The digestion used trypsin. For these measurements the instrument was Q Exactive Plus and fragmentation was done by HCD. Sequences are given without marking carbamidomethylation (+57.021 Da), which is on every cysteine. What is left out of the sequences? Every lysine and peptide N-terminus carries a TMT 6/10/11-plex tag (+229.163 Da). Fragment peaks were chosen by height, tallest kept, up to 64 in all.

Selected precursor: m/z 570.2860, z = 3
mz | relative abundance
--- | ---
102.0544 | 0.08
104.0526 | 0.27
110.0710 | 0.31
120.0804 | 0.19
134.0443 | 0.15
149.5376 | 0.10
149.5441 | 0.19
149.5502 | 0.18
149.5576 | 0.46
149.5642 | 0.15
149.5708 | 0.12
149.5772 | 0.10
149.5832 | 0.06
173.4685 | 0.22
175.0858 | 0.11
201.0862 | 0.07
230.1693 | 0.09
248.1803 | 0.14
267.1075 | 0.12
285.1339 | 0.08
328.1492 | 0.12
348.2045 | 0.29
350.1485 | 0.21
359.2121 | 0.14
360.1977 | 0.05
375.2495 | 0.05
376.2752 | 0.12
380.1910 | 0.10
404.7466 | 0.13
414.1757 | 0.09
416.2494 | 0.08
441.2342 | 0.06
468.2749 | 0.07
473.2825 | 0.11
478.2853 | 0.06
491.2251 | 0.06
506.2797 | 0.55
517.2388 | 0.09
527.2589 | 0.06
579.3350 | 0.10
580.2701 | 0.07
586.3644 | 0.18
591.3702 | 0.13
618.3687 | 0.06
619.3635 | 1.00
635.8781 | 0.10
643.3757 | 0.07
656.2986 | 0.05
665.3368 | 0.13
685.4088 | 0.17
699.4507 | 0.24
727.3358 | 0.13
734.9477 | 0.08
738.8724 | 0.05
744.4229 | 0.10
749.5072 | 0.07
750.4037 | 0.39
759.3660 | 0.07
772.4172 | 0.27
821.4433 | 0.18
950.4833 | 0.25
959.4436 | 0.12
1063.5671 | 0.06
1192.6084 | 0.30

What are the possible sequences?
EFLMAEIEHFVD (0.99)

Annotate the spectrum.
b3: 619.36
b2: 506.28
b4: 750.40
immonium H: 110.07
b8: 1192.61
immonium M: 104.05
b6: 950.48
immonium F: 120.08
b5: 821.44
y1: 134.04
b1: 359.21
b9++: 665.34
a3: 591.37
internal EH: 267.11
y8: 959.44
internal IEH: 380.19
internal EHF: 414.18
cleaved tag: 230.17
y4: 517.24
immonium E: 102.05
internal HF: 285.13
y6: 759.37
internal AE: 201.09
internal IEHF: 527.26
b7: 1063.57
a2: 478.29
b10++: 738.87

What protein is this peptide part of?
glycine--tRNA ligase (CTHT_0023340, G0S4S3, Chaetomium thermophilum), residues 267 to 278.